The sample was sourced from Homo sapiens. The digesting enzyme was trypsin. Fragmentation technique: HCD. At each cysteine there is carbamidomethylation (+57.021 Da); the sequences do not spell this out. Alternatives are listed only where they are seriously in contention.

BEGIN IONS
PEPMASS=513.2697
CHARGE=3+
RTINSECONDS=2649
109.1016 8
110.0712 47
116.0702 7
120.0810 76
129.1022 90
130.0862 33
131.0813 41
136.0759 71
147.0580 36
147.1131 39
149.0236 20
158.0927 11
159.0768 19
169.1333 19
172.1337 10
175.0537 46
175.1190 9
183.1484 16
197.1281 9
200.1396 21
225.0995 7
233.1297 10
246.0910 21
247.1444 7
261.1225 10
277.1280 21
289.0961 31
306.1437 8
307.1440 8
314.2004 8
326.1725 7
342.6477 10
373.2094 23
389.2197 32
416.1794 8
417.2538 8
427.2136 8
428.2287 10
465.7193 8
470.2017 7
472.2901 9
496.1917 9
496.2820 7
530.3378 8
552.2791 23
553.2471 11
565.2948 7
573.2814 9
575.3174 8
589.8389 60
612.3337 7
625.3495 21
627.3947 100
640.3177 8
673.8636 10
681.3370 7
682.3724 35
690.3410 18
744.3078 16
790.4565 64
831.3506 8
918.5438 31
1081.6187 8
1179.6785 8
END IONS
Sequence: [Carbamyl]-MNAPYKYPLNRK
Match confidence: 99%
Mods: carbamylation on the N-terminus | Elemental formula: C69H108N20O18S | Precursor error: +0.1 ppm | Intensity explained: 56% | Bond coverage: 10 of 11 | Taxon: Homo sapiens | Precursor neutral mass: 1536.787 Da | Residues whose order the peaks leave open: N10-R11
Assignments:
  129.10 y1-H2O
  130.09 y1-NH3
  136.08 Y immonium
  147.06 a1
  147.11 y1
  175.05 b1
  233.13 internal PY-CO
  261.12 internal PY
  289.10 b2
  314.20 y5²⁺
  389.22 internal PYK
  417.25 y3
  530.34 y4
  552.28 b9-H2O²⁺
  589.84 y9²⁺
  625.35 y10²⁺
  627.39 y5
  673.86 y11-NH3²⁺
  682.37 y11²⁺
  790.46 y6
  918.54 y7
  1081.62 y8